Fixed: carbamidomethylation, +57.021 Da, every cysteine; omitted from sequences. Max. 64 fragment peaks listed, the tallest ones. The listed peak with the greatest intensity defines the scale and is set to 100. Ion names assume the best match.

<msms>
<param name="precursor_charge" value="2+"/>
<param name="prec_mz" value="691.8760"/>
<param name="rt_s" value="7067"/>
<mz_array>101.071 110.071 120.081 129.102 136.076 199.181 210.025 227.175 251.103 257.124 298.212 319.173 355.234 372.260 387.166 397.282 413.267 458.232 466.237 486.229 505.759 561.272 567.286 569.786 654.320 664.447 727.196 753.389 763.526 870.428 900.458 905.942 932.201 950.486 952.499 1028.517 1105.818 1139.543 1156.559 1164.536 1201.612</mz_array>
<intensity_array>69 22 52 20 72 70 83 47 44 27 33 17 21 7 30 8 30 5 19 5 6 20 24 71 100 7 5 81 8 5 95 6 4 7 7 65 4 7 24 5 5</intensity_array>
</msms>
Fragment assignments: [(319.173, "y3+"), (466.237, "y4+"), (567.286, "y5+"), (654.320, "y6+"), (753.389, "y7+"), (900.458, "y8+"), (1028.517, "y9+"), (227.175, "b2+"), (355.234, "b3+"), (505.759, "y9-H2O++"), (1139.543, "y10-NH3+"), (569.786, "y10-H2O++"), (199.181, "a2+"), (257.124, "QQ internal"), (101.071, "immonium Q"), (120.081, "immonium F")]
Candidate: LLQQFVSTFSGR
Conf.: very strong
Not ruled out: -
Modifications: none
Error: +1.5 ppm
Share of listed intensity explained: 62%
Bond coverage: 8 of 11
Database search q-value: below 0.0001
From protein: 28S ribosomal protein S18c, mitochondrial (mrps-18.c, Q22483)
Location: 70-81
Observed mass: 1381.737 Da
Order not shown by the fragments: S10-R12

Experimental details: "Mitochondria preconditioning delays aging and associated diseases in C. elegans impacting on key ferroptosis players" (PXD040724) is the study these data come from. Derived from Caenorhabditis elegans. Enzyme used for proteolysis: trypsin. Instrument for these spectra: Q Exactive.